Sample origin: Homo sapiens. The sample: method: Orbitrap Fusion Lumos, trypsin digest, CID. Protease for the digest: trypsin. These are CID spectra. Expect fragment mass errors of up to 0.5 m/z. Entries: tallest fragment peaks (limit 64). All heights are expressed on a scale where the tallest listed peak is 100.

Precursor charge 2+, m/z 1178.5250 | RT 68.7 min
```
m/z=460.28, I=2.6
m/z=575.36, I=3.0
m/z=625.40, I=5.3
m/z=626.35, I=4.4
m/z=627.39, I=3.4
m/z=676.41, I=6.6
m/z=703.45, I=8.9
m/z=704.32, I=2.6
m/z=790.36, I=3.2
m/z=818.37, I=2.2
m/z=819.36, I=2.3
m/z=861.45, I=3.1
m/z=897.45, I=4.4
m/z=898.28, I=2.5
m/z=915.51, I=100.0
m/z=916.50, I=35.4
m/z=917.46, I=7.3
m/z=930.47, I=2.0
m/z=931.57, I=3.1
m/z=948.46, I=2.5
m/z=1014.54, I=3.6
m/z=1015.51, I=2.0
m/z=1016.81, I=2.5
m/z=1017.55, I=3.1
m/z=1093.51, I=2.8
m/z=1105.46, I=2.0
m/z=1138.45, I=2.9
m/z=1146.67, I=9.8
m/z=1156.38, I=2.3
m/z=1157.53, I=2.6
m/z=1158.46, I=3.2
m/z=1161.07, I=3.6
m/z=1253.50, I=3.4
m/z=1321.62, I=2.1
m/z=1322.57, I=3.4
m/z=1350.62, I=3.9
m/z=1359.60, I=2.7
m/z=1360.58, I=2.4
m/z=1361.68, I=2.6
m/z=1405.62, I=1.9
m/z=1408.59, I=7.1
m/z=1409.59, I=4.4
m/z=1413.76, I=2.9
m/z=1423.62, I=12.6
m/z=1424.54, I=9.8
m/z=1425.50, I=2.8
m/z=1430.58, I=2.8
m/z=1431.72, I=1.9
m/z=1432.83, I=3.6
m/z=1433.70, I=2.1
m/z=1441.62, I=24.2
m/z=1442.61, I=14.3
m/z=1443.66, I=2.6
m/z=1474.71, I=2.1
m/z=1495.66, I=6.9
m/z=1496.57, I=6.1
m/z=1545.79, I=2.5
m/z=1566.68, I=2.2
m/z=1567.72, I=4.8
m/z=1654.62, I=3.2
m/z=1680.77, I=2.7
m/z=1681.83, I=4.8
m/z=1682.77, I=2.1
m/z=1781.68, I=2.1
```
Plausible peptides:
#1 GLTFQ(+0.98)QNASSM(+15.99)C(+57.02)VPDQDTAIR | 45%
#2 GLTFQQ(+0.98)NASSM(+15.99)C(+57.02)VPDQDTAIR | 35%
#3 GLTFQQN(+0.98)ASSM(+15.99)C(+57.02)VPDQDTAIR | 15%
Localization is not certain.
Measured neutral mass: 2355.035 Da
Marked peaks for the leading candidate: y4 = 460.28; y5 = 575.36; y6 = 703.45; y7 = 818.37; y8 = 915.51; y9 = 1014.54; y11 = 1321.62; y12 = 1408.59; y13 = 1495.66; y14 = 1566.68; y15 = 1680.77; y19++ = 1093.51; b6 = 676.41; b7 = 790.36; b8 = 861.45; b9 = 948.46; b13 = 1441.62; b16 = 1781.68; y8-H2O = 897.45; y10-NH3 = 1157.53; b9-H2O = 930.47; b9-NH3 = 931.57; b10-H2O = 1017.55; b13-H2O = 1423.62; y6 isotope = 704.32; y8-H2O isotope = 898.28; y8 isotope = 916.50; y9 isotope = 1015.51; y12 isotope = 1409.59; b13-H2O isotope = 1424.54; b13 isotope = 1442.61; y13 isotope = 1496.57